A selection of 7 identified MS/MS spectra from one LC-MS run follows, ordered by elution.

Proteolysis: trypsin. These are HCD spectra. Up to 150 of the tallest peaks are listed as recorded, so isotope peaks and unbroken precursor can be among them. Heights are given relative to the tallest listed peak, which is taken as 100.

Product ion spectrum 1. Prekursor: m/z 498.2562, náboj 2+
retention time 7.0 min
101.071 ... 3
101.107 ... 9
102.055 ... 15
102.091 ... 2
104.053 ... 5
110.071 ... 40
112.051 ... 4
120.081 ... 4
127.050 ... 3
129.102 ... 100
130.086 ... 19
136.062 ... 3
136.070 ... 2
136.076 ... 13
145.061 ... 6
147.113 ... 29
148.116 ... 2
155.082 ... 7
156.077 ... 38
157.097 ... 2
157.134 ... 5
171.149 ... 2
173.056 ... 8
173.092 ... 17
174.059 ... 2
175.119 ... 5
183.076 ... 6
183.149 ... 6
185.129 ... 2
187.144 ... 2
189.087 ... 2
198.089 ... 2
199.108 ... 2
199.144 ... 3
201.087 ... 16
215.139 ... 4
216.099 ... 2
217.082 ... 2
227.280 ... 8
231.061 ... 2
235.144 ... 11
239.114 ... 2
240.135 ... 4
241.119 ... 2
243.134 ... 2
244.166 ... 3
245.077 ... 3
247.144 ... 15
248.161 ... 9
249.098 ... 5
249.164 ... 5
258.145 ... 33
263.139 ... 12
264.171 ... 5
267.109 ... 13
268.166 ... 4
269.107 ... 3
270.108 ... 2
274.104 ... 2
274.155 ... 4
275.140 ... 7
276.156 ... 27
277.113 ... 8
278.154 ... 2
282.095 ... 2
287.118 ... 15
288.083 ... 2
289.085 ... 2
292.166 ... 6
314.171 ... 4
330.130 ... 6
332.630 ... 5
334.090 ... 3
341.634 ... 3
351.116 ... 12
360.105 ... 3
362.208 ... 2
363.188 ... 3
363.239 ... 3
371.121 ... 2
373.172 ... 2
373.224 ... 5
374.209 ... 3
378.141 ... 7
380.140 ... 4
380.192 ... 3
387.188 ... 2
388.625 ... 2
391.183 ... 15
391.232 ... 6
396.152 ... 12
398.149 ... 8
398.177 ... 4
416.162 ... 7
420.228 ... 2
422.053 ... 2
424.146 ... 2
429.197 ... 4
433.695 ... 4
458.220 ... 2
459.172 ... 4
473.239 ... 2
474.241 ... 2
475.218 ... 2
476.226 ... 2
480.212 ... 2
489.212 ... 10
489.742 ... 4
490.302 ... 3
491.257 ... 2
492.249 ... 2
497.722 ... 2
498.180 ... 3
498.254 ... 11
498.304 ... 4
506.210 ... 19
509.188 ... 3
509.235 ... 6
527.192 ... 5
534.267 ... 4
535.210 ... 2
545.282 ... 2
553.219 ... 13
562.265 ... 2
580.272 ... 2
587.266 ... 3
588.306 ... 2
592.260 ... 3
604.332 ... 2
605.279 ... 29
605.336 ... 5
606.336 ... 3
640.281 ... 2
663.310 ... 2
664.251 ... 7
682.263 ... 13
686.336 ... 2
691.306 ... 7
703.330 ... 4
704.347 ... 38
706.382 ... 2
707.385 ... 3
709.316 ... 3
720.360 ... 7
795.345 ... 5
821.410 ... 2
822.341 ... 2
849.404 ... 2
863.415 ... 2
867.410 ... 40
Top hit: KYVVDDEK
Est. probability: 0.99
Close rivals: -
Calculated monoisotopic mass: 994.4971 Da
Measured neutral mass: 994.498 Da
Residues the ladder does not order: none
Marked peaks: 147.113 y1, 276.156 y2, 391.183 y3, 506.210 y4, 605.279 y5, 704.347 y6, 867.410 y7, 292.166 b2, 391.232 b3, 490.302 b4, 605.336 b5, 720.360 b6, 849.404 b7, 129.102 y1-18, 130.086 y1-17, 258.145 y2-18, 373.172 y3-18, 587.266 y5-18, 686.336 y6-18, 274.155 b2-18, 275.140 b2-17, 373.224 b3-18, 374.209 b3-17, 588.306 b5-17, 703.330 b6-17, 101.107 a1, 264.171 a2, 363.239 a3, 821.410 a7, 489.742 p-17^2, 498.254 p^2, 314.171 VVD internal, 330.130 VDD internal, 360.105 DDE internal, 362.208 YVV internal, 429.197 VVDD internal, 459.172 VDDE internal, 102.055 imm E, 136.076 imm Y, 148.116 y1 iso1, 606.336 b5 iso1

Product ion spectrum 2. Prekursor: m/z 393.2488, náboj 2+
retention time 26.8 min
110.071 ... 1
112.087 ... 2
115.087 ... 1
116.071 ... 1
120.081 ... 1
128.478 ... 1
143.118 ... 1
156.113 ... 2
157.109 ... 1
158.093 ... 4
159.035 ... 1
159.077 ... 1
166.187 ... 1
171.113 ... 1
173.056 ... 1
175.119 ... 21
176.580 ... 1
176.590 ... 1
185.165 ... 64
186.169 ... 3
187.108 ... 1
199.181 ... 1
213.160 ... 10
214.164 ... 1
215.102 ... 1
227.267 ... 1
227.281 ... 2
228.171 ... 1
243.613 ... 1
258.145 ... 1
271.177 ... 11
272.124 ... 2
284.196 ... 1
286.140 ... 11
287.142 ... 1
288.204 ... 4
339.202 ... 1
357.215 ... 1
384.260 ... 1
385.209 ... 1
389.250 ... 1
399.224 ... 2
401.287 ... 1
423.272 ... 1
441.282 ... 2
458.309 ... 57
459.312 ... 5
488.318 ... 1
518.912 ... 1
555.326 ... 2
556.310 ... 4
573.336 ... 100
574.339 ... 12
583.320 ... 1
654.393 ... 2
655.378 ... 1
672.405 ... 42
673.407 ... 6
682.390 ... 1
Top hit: IVDGLLR
Est. probability: 0.99
Close rivals: -
Calculated monoisotopic mass: 784.4807 Da
Measured neutral mass: 784.483 Da
Residues the ladder does not order: none
Marked peaks: 175.119 y1, 288.204 y2, 401.287 y3, 458.309 y4, 573.336 y5, 672.405 y6, 213.160 b2, 385.209 b4, 157.109 y1-18, 158.093 y1-17, 271.177 y2-17, 384.260 y3-17, 441.282 y4-17, 555.326 y5-18, 556.310 y5-17, 654.393 y6-18, 655.378 y6-17, 185.165 a2, 357.215 a4, 143.118 GL-28 internal, 171.113 GL internal, 173.056 DG internal, 187.108 VD-28 internal, 215.102 VD internal, 272.124 VDG internal, 284.196 GLL internal, 286.140 DGL internal, 399.224 DGLL internal, 112.087 imm R-17, 186.169 a2 iso1, 214.164 b2 iso1, 287.142 DGL internal iso1, 459.312 y4 iso1, 574.339 y5 iso1, 673.407 y6 iso1

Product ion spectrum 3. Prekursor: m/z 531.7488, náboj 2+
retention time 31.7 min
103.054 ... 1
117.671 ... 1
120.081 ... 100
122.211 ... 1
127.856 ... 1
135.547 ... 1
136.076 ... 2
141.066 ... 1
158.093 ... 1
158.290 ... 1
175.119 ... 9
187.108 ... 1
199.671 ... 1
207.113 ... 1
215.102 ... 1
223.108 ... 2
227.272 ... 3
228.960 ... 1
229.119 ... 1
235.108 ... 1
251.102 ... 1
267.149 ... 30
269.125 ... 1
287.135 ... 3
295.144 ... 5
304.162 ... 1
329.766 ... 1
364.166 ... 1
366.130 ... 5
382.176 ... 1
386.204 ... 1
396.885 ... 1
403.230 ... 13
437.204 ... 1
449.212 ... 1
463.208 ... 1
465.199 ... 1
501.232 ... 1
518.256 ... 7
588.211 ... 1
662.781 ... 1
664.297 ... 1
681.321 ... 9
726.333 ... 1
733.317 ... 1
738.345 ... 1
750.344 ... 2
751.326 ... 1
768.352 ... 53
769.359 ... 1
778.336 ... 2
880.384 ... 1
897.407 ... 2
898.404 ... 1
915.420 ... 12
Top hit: FFSYDVER
Est. probability: 0.99
Close rivals: -
Calculated monoisotopic mass: 1061.4818 Da
Measured neutral mass: 1061.483 Da
Residues the ladder does not order: none
Marked peaks: 175.119 y1, 304.162 y2, 403.230 y3, 518.256 y4, 681.321 y5, 768.352 y6, 915.420 y7, 295.144 b2, 382.176 b3, 158.093 y1-17, 287.135 y2-17, 386.204 y3-17, 501.232 y4-17, 664.297 y5-17, 750.344 y6-18, 751.326 y6-17, 897.407 y7-18, 449.212 y7-18^2, 364.166 b3-18, 267.149 a2, 187.108 DV-28 internal, 207.113 FS-28 internal, 215.102 DV internal, 223.108 SY-28 internal, 229.119 VE internal, 235.108 FS internal, 251.102 SY internal, 366.130 SYD internal, 465.199 SYDV internal, 120.081 imm F, 136.076 imm Y, 769.359 y6 iso1, 898.404 y7-18 iso1

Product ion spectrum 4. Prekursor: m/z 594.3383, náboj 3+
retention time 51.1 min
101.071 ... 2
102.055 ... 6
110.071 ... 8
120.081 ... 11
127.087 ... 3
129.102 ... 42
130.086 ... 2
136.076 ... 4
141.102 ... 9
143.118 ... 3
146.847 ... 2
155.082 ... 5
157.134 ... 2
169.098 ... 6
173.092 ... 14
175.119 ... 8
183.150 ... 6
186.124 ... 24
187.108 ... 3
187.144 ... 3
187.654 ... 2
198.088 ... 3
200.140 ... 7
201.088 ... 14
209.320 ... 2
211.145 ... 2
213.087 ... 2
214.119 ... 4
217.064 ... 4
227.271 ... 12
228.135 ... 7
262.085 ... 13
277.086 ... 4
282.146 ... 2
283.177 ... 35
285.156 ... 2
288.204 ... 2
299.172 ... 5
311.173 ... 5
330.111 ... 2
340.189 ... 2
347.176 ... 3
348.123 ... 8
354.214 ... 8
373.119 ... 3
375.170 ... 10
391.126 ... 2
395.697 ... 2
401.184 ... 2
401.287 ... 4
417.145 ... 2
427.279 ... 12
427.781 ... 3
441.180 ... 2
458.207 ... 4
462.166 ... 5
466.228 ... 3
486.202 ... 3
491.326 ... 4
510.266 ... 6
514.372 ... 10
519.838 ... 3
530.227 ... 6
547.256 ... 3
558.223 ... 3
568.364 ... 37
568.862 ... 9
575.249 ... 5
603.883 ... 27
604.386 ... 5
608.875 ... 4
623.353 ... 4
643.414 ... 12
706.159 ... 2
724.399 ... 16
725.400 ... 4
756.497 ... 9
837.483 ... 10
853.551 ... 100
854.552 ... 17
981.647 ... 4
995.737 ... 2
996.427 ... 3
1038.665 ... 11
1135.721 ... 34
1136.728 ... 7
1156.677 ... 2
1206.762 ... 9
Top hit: AEM(ox)NIAPGKPLELLLR
Est. probability: 0.99
Close rivals: -
Calculated monoisotopic mass: 1779.9917 Da
Measured neutral mass: 1779.993 Da
Residues the ladder does not order: A1-E2
Marked peaks: 175.119 y1, 288.204 y2, 401.287 y3, 514.372 y4, 643.414 y5, 756.497 y6, 853.551 y7, 427.279 y7^2, 981.647 y8, 491.326 y8^2, 1038.665 y9, 519.838 y9^2, 1135.721 y10, 568.364 y10^2, 1206.762 y11, 603.883 y11^2, 201.088 b2, 348.123 b3, 462.166 b4, 575.249 b5, 330.111 b3-18, 558.223 b5-17, 173.092 a2, 547.256 a5, 127.087 PG-28 internal, 141.102 AP-28 internal, 155.082 PG internal, 169.098 AP internal, 183.150 PL-28 internal, 186.124 GK internal, 200.140 NI-28 internal, 211.145 PL internal, 228.135 NI internal, 262.085 M(ox)N internal, 277.086 EM(ox) internal, 283.177 PGK internal, 299.172 NIA internal, 340.189 PLE internal, 354.214 APGK internal, 373.119 EM(ox)N-18 internal, 375.170 M(ox)NI internal, 391.126 EM(ox)N internal, 102.055 imm E, 427.781 y7^2 iso1, 568.862 y10^2 iso1, 604.386 y11^2 iso1, 854.552 y7 iso1, 1136.728 y10 iso1

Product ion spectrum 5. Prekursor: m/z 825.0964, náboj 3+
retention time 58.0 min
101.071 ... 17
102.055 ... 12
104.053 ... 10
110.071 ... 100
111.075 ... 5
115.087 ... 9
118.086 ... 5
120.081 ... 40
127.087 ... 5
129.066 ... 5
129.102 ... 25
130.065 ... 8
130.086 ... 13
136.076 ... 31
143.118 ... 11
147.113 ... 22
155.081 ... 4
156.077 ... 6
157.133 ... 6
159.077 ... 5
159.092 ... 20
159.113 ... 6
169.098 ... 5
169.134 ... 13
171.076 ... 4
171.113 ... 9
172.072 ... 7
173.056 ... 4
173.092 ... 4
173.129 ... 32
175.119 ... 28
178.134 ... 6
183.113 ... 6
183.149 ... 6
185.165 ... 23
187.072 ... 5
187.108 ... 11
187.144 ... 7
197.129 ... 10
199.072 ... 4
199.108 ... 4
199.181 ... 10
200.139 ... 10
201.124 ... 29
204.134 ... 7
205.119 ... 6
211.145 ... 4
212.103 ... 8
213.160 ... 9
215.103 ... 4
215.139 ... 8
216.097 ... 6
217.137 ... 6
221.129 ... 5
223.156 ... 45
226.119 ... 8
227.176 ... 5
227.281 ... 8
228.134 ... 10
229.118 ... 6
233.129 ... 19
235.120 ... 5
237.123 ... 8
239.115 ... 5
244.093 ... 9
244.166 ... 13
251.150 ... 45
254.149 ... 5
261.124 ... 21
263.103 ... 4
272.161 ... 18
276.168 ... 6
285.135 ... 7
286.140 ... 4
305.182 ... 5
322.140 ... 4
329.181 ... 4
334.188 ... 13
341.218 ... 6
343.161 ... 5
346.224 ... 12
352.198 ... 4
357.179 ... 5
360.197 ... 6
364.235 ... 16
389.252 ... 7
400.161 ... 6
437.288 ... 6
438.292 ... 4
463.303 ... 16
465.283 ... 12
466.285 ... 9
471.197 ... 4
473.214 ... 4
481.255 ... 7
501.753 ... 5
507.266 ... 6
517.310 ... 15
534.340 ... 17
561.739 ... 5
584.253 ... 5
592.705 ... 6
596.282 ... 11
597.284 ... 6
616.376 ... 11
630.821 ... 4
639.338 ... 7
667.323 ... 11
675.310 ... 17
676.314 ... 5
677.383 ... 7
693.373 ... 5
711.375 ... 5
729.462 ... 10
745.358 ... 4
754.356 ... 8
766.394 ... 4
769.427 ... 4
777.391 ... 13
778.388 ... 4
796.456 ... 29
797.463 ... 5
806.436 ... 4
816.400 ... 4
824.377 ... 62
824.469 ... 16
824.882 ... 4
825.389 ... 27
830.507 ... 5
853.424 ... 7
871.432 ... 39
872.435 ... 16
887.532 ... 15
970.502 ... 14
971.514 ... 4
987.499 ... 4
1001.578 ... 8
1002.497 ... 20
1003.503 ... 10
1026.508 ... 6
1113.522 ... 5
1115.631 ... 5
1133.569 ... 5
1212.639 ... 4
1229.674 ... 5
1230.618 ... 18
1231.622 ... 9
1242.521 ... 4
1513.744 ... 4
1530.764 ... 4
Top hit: TVAVTEQTIDWNNNGTLVQITR
Est. probability: 0.99
Close rivals: -
Calculated monoisotopic mass: 2472.2609 Da
Measured neutral mass: 2472.267 Da
Residues the ladder does not order: T1-V2, V4-I9, D10-N13
Marked peaks: 175.119 y1, 276.168 y2, 389.252 y3, 517.310 y4, 616.376 y5, 729.462 y6, 830.507 y7, 887.532 y8, 1001.578 y9, 1530.764 y13, 201.124 b2, 272.161 b3, 1212.639 y11-17, 1513.744 y13-17, 183.113 b2-18, 254.149 b3-18, 711.375 b7-18, 173.129 a2, 244.166 a3, 101.071 imm Q, 102.055 imm E, 159.092 imm W

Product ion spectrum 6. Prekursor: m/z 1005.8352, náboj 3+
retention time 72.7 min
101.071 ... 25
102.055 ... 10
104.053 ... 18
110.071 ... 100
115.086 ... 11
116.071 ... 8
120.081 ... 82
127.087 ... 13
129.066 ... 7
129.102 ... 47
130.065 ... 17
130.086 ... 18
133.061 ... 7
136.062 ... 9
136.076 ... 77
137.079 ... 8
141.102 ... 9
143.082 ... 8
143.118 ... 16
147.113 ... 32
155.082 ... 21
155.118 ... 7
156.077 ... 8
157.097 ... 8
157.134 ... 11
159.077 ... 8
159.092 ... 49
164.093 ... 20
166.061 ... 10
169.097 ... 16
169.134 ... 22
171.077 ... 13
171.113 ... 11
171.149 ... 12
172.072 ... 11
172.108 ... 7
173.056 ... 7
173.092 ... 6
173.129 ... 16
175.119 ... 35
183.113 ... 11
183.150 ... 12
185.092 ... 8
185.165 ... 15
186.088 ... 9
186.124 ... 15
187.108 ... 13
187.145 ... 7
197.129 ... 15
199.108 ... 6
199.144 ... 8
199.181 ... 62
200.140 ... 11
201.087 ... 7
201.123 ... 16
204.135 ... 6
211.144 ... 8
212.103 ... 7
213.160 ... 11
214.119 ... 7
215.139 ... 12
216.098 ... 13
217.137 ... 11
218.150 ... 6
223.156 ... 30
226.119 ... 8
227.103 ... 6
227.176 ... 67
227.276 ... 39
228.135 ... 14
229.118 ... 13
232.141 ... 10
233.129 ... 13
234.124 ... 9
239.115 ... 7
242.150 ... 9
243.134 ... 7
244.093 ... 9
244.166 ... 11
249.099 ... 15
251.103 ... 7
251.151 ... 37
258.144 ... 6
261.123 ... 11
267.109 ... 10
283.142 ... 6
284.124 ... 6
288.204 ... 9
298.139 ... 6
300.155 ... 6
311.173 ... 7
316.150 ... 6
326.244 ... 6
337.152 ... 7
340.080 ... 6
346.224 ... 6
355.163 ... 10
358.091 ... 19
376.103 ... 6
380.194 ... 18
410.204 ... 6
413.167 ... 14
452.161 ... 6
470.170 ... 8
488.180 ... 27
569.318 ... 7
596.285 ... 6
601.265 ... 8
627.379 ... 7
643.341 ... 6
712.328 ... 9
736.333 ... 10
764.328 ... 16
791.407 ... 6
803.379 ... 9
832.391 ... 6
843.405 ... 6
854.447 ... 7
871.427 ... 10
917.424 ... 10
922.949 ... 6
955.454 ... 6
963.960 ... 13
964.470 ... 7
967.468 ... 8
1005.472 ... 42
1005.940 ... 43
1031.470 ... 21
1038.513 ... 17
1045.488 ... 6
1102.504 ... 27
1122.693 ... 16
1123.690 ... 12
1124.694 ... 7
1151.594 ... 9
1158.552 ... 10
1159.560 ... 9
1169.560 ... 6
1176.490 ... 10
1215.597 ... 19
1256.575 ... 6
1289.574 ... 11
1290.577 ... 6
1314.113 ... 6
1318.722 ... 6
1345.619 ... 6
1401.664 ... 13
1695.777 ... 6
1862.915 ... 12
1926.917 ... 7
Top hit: IIVPGMSDIYPAEDLWLANNSM(ox)GSHLR
Est. probability: 0.90
Close rivals: -
Calculated monoisotopic mass: 3014.4630 Da
Measured neutral mass: 3014.484 Da
Residues the ladder does not order: P4-I9, P11-L15, S21-M22, G23-H25
Marked peaks: 175.119 y1, 288.204 y2, 569.318 y5, 803.379 y7, 917.424 y8, 1031.470 y9, 1102.504 y10, 1215.597 y11, 1401.664 y12, 1926.917 y17, 963.960 y17^2, 1045.488 y18^2, 1345.619 y24^2, 227.176 b2, 326.244 b3, 967.468 y9-64, 1038.513 y10-64, 1151.594 y11-64, 1862.915 y17-64, 955.454 y17-17^2, 199.181 a2, 298.139 PAE internal, 316.150 SDI internal, 413.167 PAED internal, 488.180 PGMSD internal, 601.265 PGMSDI internal, 712.328 PAEDLW internal, 102.055 imm E, 104.053 imm M, 110.071 imm H, 136.076 imm Y, 159.092 imm W, 137.079 imm Y iso1, 964.470 y17^2 iso1

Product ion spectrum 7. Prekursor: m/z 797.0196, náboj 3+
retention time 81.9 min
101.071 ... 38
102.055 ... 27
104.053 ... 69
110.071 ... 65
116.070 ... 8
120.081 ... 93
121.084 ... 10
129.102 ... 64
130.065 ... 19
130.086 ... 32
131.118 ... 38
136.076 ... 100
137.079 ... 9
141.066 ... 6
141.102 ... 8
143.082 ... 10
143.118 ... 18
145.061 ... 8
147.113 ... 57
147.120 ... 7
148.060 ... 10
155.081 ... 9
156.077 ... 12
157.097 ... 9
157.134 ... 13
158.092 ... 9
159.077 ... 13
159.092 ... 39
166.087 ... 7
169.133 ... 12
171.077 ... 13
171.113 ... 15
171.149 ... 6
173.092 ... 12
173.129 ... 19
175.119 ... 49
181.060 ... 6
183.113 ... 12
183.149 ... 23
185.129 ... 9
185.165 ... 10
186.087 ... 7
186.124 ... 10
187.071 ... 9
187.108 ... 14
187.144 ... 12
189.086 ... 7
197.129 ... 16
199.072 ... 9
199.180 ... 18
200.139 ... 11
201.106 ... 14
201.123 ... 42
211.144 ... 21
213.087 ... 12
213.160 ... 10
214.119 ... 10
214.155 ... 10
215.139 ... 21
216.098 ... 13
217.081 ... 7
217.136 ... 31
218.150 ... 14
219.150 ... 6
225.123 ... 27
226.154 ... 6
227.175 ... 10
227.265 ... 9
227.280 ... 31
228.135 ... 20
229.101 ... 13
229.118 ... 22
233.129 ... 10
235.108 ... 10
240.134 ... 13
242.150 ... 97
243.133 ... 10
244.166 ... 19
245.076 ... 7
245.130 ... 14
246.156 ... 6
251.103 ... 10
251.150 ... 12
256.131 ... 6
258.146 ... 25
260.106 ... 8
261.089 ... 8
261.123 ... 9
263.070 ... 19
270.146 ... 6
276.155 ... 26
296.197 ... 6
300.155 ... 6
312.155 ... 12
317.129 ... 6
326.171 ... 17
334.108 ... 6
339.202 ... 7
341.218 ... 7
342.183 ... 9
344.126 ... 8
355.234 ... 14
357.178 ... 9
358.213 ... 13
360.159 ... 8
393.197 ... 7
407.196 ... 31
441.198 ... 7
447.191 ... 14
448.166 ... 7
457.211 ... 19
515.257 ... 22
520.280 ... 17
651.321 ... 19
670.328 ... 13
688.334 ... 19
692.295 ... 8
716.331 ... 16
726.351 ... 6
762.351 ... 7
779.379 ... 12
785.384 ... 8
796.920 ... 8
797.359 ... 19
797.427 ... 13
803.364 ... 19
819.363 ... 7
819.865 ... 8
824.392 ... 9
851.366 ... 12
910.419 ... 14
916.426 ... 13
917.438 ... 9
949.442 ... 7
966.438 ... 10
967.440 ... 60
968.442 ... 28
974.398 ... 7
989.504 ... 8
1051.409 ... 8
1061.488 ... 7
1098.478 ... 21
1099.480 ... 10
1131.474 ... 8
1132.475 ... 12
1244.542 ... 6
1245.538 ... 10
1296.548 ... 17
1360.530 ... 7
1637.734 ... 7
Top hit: LQLSMDPMLDM(ox)MGMQMLMEK
Est. probability: 0.95
Close rivals: -
Calculated monoisotopic mass: 2388.0400 Da
Measured neutral mass: 2388.037 Da
Residues the ladder does not order: L1-Q2, M5-D6, L9-M11
Marked peaks: 147.113 y1, 276.155 y2, 407.196 y3, 520.280 y4, 651.321 y5, 779.379 y6, 910.419 y7, 967.440 y8, 1098.478 y9, 851.366 y14^2, 974.398 y16^2, 242.150 b2, 355.234 b3, 688.334 b6, 785.384 b7, 916.426 b8, 129.102 y1-18, 130.086 y1-17, 258.146 y2-18, 762.351 y6-17, 1296.548 y11-64, 1637.734 y14-64, 819.363 y14-64^2, 225.123 b2-17, 670.328 b6-18, 214.155 a2, 317.129 GMQ internal, 334.108 SMD internal, 342.183 PML internal, 344.126 MDP internal, 360.159 MLD internal, 447.191 LSMD internal, 448.166 MGMQ internal, 457.211 DPML internal, 101.071 imm Q, 102.055 imm E, 104.053 imm M, 819.865 y14-64^2 iso1, 917.438 b8 iso1, 968.442 y8 iso1, 1099.480 y9 iso1